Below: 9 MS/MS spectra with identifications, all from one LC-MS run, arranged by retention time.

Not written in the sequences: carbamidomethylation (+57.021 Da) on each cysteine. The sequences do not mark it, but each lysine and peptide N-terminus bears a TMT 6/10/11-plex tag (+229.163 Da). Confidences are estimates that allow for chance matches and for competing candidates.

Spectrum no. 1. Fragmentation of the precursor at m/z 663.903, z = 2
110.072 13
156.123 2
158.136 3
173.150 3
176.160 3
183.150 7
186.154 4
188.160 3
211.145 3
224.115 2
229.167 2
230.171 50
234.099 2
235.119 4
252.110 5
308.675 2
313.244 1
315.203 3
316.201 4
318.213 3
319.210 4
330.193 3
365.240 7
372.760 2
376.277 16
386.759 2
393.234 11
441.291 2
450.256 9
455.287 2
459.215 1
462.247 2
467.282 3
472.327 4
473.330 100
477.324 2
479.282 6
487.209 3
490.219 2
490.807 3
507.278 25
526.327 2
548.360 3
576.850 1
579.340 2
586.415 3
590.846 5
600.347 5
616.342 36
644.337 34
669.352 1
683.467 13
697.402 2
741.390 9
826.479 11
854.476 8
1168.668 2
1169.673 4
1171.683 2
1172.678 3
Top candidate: YGGHPIPK (0.99)
Chemical formula: C57[13C]8H101N13[15N]2O14
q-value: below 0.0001
Order not shown by the fragments: none
Fragment matches:
  473.33 y_2
  230.17 tag ion
  616.34 a_4
  644.34 b_4
  507.28 b_3
  376.28 y_1
  683.47 y_4
  110.07 imm(H)
  393.23 b_1
  826.48 a_6
  450.26 b_2
  741.39 b_5
  854.48 b_6
  365.24 a_1
  183.15 internal PI-CO
  479.28 a_3
  252.11 internal GGH
  235.12 internal HP
  586.42 y_3
  211.15 internal PI

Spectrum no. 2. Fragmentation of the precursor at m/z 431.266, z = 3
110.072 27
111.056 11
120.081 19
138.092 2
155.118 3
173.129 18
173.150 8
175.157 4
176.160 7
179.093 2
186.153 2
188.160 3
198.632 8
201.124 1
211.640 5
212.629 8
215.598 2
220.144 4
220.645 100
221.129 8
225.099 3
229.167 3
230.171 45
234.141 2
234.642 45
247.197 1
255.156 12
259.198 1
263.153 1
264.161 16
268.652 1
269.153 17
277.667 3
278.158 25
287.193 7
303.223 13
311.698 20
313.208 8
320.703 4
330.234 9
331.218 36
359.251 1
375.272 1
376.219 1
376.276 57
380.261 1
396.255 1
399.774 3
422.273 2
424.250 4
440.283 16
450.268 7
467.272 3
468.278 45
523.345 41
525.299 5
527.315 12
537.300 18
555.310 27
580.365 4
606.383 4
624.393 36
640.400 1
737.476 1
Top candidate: THSITFK (0.99)
Chemical formula: C54[13C]8H100N12[15N]2O15
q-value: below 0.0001
Order not shown by the fragments: none
Fragment matches:
  376.28 y_1
  230.17 tag ion
  468.28 b_2
  234.64 b_2++
  523.35 y_2
  331.22 b_1
  624.39 y_3
  555.31 b_3
  110.07 imm(H)
  278.16 b_3++
  120.08 imm(F)
  537.30 b_3-H2O
  173.13 internal SI-CO
  269.15 b_3-H2O++
  440.28 a_2
  303.22 a_1
  527.32 a_3
  450.27 b_2-H2O
  606.38 y_3-H2O
  225.10 internal HS
  201.12 internal SI
  376.22 b_5-H2O++
  359.25 y_1-NH3
  737.48 y_4

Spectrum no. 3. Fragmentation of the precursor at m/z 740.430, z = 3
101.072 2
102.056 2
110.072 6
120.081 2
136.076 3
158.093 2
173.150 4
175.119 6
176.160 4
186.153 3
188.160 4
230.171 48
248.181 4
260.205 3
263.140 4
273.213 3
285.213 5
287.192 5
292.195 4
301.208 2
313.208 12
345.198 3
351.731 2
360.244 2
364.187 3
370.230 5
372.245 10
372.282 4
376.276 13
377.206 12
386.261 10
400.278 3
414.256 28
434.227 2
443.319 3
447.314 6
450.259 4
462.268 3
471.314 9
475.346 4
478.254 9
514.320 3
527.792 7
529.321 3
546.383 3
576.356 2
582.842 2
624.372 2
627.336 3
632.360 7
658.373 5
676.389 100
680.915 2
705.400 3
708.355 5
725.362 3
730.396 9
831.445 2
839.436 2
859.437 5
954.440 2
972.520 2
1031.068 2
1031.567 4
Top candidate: GLNTDELGQKEEAK (0.90)
Chemical formula: C87[13C]12H166N21[15N]3O32
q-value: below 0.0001
Order not shown by the fragments: T4-D5, G8-K10
Fragment matches:
  230.17 tag ion
  376.28 y_1
  730.40 b_5
  447.31 y_2
  287.19 b_1
  859.44 b_6
  372.28 a_2
  514.32 b_3
  400.28 b_2
  705.40 y_4
  576.36 y_3
  972.52 b_7
  624.37 y_7++
  101.07 imm(Q)
  680.92 y_8++
  831.45 a_6
  102.06 imm(E)

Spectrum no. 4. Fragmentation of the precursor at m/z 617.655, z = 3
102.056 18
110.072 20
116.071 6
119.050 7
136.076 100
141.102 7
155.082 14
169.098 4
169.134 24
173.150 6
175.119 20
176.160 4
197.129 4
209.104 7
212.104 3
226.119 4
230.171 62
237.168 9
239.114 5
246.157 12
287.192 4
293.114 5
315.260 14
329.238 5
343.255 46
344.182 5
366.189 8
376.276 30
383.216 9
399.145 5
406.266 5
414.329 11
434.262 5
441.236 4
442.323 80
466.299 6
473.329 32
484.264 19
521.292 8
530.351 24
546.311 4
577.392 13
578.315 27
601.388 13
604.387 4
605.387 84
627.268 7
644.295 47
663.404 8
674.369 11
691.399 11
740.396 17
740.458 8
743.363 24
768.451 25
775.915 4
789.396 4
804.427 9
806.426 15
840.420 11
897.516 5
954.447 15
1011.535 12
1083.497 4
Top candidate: LVYYEGGPVCTHAR (0.99)
Chemical formula: C80[13C]4H128N21[15N]O23S
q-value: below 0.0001
Order not shown by the fragments: E5-G7
Fragment matches:
  136.08 imm(Y)
  605.39 b_3
  442.32 b_2
  230.17 tag ion
  644.30 y_5
  343.26 b_1
  768.45 b_4
  169.13 internal PV-CO
  743.36 y_6
  110.07 imm(H)
  175.12 y_1
  484.26 y_4
  102.06 imm(E)
  315.26 a_1
  155.08 internal GP
  577.39 a_3
  246.16 y_2
  1011.54 b_7
  840.42 y_7
  414.33 a_2
  383.22 y_3
  366.19 y_3-NH3
  740.46 a_4
  627.27 y_5-NH3
  209.10 internal HA
  239.11 internal TH
  399.15 internal CTH
  293.11 internal YE
  1083.50 y_10
  197.13 internal PV
  212.10 internal GGP

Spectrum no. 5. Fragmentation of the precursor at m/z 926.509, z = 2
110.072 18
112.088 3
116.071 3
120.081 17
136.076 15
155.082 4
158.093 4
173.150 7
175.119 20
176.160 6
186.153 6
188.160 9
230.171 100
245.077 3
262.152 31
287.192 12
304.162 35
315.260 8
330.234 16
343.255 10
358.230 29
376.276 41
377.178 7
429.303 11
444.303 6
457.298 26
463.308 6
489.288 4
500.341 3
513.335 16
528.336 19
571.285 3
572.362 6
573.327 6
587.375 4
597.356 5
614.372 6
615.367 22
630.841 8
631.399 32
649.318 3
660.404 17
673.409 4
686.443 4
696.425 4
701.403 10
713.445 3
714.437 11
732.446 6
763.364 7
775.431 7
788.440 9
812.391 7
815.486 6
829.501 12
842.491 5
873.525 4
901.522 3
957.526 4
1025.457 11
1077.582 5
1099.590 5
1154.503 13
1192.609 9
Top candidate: GAVASVTFDDFHK (0.99)
Chemical formula: C79[13C]8H132N18[15N]2O24
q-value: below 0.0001
Order not shown by the fragments: F8-D9
Fragment matches:
  230.17 tag ion
  376.28 y_1
  358.23 b_2
  457.30 b_3
  615.37 b_5
  528.34 b_4
  110.07 imm(H)
  120.08 imm(F)
  660.40 y_3
  513.34 y_2
  330.23 a_2
  287.19 b_1
  429.30 a_3
  714.44 b_6
  1192.61 b_10
  775.43 y_4
  815.49 b_7
  1077.58 b_9
  597.36 b_5-H2O
  686.44 a_6
  696.43 b_6-H2O
  587.38 a_5
  500.34 a_4

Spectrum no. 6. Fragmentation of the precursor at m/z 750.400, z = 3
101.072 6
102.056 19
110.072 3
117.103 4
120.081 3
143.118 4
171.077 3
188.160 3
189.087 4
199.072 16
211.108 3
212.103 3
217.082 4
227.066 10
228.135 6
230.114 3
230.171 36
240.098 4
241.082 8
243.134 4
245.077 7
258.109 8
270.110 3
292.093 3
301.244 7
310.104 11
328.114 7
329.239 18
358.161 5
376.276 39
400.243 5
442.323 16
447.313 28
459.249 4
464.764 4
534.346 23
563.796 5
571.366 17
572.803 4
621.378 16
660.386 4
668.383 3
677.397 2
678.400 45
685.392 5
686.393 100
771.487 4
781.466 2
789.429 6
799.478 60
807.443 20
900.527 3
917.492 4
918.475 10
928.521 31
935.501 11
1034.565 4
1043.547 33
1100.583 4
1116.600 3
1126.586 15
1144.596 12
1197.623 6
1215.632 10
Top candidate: VIEDLEDTAVQEGSSAK (0.90)
Chemical formula: C90[13C]8H163N21[15N]2O36
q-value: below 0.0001
Order not shown by the fragments: none
Fragment matches:
  686.39 b_4
  799.48 b_5
  678.40 y_5
  376.28 y_1
  230.17 tag ion
  1043.55 b_7
  928.52 b_6
  447.31 y_2
  534.35 y_3
  807.44 y_6
  102.06 imm(E)
  329.24 b_1
  571.37 b_3
  442.32 b_2
  621.38 y_4
  199.07 internal DT-H2O
  1126.59 b_8-H2O
  1144.60 b_8
  935.50 y_7
  1215.63 b_9
  227.07 internal ED-H2O
  918.48 y_7-NH3
  258.11 internal QE
  245.08 internal ED
  301.24 a_1
  228.14 internal VQ
  1197.62 b_9-H2O
  101.07 imm(Q)
  789.43 y_6-H2O
  358.16 internal IED
  217.08 internal DT
  917.49 y_7-H2O
  243.13 internal IE
  189.09 internal DT-CO
  459.25 y_7-H2O++
  1034.57 y_8
  660.39 y_5-H2O
  771.49 a_5
  240.10 internal QE-H2O
  668.38 b_4-H2O
  230.11 internal QE-CO
  900.53 a_6
  1116.60 a_8
  781.47 b_5-H2O

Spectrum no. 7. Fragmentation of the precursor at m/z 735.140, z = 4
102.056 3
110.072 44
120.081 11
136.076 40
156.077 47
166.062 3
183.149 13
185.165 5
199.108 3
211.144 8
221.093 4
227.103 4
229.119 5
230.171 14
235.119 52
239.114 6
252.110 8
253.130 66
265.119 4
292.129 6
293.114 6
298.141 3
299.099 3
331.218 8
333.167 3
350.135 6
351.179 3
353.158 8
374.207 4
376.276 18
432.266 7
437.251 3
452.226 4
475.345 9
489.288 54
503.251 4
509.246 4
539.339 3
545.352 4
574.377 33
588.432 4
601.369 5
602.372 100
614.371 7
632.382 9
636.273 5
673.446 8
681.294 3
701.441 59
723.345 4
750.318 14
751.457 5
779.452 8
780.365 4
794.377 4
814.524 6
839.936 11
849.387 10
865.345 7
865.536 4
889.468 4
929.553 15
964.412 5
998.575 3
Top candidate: TLTSFPESSAEQALDHEYNLVK (0.90)
Chemical formula: C125[13C]8H207N29[15N]2O43
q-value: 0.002
Order not shown by the fragments: L2-T3, P6-E17, Y18-N19
Fragment matches:
  110.07 imm(H)
  136.08 imm(Y)
  376.28 y_1
  230.17 tag ion
  120.08 imm(F)
  632.38 b_4
  475.35 y_2
  331.22 b_1
  779.45 b_5
  614.37 b_4-H2O
  751.46 a_5
  588.43 y_3
  865.54 y_5
  545.35 b_3
  102.06 imm(E)

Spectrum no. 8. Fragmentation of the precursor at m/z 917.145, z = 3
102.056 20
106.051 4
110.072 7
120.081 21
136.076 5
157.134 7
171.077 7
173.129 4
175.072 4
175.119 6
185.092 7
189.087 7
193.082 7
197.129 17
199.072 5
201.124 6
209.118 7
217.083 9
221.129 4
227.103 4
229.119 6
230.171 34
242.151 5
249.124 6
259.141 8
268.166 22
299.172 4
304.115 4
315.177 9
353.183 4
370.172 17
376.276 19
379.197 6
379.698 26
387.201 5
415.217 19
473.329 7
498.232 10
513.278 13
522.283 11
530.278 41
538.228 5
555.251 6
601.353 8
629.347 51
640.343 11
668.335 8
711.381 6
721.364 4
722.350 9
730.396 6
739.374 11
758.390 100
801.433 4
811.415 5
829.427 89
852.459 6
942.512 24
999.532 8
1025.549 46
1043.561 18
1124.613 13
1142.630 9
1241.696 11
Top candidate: GGGEVEALTVVPSGQQGLAIFTSESS (0.90)
Chemical formula: C116[13C]4H194N29[15N]O43
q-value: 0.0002
Order not shown by the fragments: G1-E4, P12-E24
Fragment matches:
  758.39 b_6
  829.43 b_7
  629.35 b_5
  1025.55 b_9-H2O
  530.28 b_4
  230.17 tag ion
  942.51 b_8
  120.08 imm(F)
  102.06 imm(E)
  415.22 internal EALT
  1043.56 b_9
  197.13 internal VP
  370.17 internal PSGQ
  1124.61 b_10-H2O
  1241.70 b_11
  498.23 internal PSGQQ
  1142.63 b_10
  217.08 internal SE
  601.35 a_5
  189.09 internal TS
  193.08 y_2
  185.09 internal PS
  171.08 internal TS-H2O
  229.12 internal EV
  201.12 internal TV
  730.40 a_6
  249.12 internal FT
  555.25 internal PSGQQG
  199.07 internal SE-H2O
  242.15 internal GLA
  811.42 b_7-H2O
  106.05 y_1
  299.17 internal QGL
  304.12 y_3-H2O
  175.07 y_2-H2O
  173.13 internal TV-CO
  221.13 internal FT-CO
  801.43 a_7

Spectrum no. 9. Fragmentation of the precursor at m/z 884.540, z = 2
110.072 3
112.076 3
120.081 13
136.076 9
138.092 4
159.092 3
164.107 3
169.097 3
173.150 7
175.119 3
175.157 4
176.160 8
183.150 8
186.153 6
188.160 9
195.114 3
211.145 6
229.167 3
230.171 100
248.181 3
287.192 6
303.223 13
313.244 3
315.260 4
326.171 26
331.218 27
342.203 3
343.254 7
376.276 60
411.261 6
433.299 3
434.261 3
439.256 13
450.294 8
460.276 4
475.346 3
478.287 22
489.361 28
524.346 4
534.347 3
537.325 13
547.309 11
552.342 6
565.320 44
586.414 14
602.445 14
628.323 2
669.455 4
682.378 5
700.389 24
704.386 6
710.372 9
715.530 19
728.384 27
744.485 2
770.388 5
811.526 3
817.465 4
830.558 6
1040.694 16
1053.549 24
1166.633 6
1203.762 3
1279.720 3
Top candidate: TFSYPLDLLLK (0.99)
Chemical formula: C80[13C]8H140N14[15N]2O21
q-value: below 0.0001
Order not shown by the fragments: P5-L6
Fragment matches:
  230.17 tag ion
  376.28 y_1
  565.32 b_3
  489.36 y_2
  331.22 b_1
  728.38 b_4
  326.17 internal PLD
  1053.55 b_7
  700.39 a_4
  478.29 b_2
  715.53 y_4
  1040.69 y_7
  602.45 y_3
  120.08 imm(F)
  537.33 a_3
  439.26 internal PLDL
  303.22 a_1
  547.31 b_3-H2O
  136.08 imm(Y)
  710.37 b_4-H2O
  450.29 a_2
  183.15 internal PL-CO
  830.56 y_5
  1166.63 b_8
  211.15 internal PL
  552.34 internal PLDLL
  460.28 b_2-H2O
  1279.72 b_9
  342.20 internal LDL
  1203.76 y_8

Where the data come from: Organism: Mus musculus. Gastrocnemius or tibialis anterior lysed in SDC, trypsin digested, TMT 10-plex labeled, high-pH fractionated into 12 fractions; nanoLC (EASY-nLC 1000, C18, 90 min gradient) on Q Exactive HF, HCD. Enzyme used for proteolysis: trypsin. Acquisition was done on Q Exactive HF.